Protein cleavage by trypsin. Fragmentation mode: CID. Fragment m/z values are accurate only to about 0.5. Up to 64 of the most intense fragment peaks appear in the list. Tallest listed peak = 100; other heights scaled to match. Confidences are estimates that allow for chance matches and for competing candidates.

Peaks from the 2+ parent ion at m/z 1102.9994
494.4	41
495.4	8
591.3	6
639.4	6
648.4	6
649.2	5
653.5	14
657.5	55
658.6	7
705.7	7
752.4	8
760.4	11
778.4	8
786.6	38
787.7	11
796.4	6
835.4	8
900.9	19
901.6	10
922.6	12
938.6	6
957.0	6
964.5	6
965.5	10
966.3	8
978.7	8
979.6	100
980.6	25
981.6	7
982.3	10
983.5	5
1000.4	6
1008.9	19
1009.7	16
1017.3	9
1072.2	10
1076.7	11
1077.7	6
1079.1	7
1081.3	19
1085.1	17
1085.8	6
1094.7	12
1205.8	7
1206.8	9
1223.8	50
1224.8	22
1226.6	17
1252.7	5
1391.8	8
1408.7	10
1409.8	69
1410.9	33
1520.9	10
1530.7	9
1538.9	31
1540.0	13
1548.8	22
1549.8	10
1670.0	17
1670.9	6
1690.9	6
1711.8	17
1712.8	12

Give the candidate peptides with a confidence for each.
* TSSEMMEWEDGK[+8.0142]EYPVIR[+10.0083] (0.99)

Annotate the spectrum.
494.4  y4
657.5  y5
786.6  y6
922.6  y7
979.6  y8
1094.7  y9
1223.8  y10
1409.8  y11
705.7  y11(2+)
1538.9  y12
1670.0  y13
835.4  y13(2+)
900.9  y14(2+)
1008.9  y16(2+)
796.4  b7
982.3  b8
1226.6  b10
1548.8  b13
1711.8  b14
1076.7  y9-H2O
1205.8  y10-H2O
1206.8  y10-NH3
1391.8  y11-H2O
778.4  b7-H2O
964.5  b8-H2O
1530.7  b13-H2O
965.5  y15(2+) or b8-NH3
495.4  y4 13C
658.6  y5 13C
787.7  y6 13C
980.6  y8 13C
1224.8  y10 13C
1410.9  y11 13C
1540.0  y12 13C
1549.8  b13 13C
1670.9  y13 13C
1712.8  b14 13C

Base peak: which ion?
m/z 979.6 is assigned as y8, that is, the last 8 residues (GKEYPVIR), charge 1+.

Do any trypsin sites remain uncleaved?
None.

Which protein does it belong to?
Large ribosomal subunit protein bL31B (rpmE2, A6QIW4), residues 30 to 47.